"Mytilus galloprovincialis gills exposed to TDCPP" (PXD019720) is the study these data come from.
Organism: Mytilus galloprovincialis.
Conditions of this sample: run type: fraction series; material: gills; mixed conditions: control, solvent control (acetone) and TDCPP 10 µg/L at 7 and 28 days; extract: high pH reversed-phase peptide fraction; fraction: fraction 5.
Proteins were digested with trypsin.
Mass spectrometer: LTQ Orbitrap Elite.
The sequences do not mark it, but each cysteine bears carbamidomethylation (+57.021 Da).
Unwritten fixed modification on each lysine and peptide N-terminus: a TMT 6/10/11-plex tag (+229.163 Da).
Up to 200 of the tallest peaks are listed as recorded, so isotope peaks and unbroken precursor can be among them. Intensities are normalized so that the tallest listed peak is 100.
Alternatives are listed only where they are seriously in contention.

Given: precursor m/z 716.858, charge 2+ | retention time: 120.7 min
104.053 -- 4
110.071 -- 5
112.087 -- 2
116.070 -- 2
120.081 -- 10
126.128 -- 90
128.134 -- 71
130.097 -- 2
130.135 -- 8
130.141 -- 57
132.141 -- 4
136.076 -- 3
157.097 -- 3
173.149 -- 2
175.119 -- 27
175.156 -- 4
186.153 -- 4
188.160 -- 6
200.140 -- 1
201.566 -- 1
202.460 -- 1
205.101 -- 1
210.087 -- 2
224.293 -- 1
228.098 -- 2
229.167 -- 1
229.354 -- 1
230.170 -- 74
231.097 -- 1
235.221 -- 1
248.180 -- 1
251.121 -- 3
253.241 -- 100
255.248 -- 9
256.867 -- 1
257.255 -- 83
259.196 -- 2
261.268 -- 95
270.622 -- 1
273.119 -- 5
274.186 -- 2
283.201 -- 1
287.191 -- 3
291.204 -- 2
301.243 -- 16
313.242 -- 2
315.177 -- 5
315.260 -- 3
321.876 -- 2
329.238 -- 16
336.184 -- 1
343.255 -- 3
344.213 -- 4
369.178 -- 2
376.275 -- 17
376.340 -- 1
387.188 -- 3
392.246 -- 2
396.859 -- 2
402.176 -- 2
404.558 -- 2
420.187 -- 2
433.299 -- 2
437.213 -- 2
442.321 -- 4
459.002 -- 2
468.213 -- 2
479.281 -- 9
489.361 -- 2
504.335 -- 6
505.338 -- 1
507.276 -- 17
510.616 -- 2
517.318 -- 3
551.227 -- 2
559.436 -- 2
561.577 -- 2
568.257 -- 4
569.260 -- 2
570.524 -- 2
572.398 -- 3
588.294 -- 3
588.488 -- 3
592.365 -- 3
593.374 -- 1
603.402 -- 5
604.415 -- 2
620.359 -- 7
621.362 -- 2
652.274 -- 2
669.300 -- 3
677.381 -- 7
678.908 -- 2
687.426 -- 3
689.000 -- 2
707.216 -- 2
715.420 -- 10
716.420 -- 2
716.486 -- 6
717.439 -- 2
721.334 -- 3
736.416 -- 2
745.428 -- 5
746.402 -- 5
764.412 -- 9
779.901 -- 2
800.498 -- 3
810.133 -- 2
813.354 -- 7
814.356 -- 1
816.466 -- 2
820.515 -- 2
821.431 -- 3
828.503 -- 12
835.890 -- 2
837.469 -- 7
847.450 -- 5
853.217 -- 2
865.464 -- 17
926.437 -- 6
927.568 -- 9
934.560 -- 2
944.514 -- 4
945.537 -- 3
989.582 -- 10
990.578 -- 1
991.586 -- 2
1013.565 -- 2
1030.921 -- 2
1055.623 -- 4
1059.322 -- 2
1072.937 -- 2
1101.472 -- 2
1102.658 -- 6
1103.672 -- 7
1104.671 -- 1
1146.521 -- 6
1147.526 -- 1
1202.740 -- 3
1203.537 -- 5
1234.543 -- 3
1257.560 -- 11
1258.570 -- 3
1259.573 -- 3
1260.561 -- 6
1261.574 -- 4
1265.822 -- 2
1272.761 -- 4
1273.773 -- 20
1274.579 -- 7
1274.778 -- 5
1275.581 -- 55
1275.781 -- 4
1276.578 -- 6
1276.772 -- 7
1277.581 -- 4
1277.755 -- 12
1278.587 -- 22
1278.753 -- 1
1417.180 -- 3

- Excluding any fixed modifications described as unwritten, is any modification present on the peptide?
  The answer is no.

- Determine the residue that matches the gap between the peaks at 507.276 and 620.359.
  A gap of 113.083 fits leucine or isoleucine (L/I), residue mass 113.084.

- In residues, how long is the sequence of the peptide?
  Number of residues: 11.

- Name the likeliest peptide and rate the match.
  GGYIGSTMFDR
Probability: 0.99
Alternative assignments: none

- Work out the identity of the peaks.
  126.13 (reporter), 230.17 (cleaved tag), 128.13 (reporter), 130.14 (reporter), 175.12 (y1), 865.46 (b7), 507.28 (b3), 120.08 (Imm-F), 479.28 (a3), 764.41 (b6), 130.14 (reporter), 677.38 (b5), 837.47 (a7), 813.35 (y7), 620.36 (b4), 1146.52 (y10), 926.44 (y8), 746.40 (b6-18), 273.12 (y2-17), 847.45 (b7-18), 344.21 (b2), 104.05 (Imm-M), 568.26 (y4), 136.08 (Imm-Y), 287.19 (b1), 592.37 (a4), 669.30 (y5), 112.09 (Imm-R-17), 437.21 (y3), 621.36 (b4 iso1), 736.42 (a6), 259.20 (a1), 420.19 (y3-17), 569.26 (y4 iso1), 652.27 (y5-17), 551.23 (y4-17), 814.36 (y7 iso1), 1147.53 (y10 iso1)

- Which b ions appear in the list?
  b1, b2, b3, b4, b5, b6 and b7.

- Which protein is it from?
  E2 NEDD8-conjugating enzyme (MGAL_10B077453, A0A8B6CLG9), residues 170 to 180.